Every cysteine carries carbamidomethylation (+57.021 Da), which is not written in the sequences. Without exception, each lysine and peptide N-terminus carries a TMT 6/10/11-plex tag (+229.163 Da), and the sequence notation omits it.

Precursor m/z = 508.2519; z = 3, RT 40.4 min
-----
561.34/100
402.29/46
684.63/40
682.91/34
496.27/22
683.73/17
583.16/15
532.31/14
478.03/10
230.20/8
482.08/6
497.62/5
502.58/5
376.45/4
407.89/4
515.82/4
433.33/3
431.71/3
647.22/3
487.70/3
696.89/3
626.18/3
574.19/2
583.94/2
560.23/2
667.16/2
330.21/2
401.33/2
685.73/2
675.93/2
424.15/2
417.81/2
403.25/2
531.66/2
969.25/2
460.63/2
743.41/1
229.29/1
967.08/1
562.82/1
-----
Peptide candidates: {"GDFCMEVGK plus a sodium ion in place of a proton (+21.982 Da), site not determined": "probable"}
Species: Mus musculus
Peak identities:
376.45	y1
402.29	b2
403.25	b2 isotope
407.89	y5(2+)
433.33	y2
496.27	b6(2+)
502.58	parent-H2O(3+)
532.31	y3
561.34	y7(2+)

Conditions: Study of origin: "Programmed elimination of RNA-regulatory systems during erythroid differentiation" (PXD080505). The study's record names Homo sapiens and Mus musculus. The protease used was trypsin. Peptides were fragmented with CID. Fragment m/z values are accurate only to about 0.5.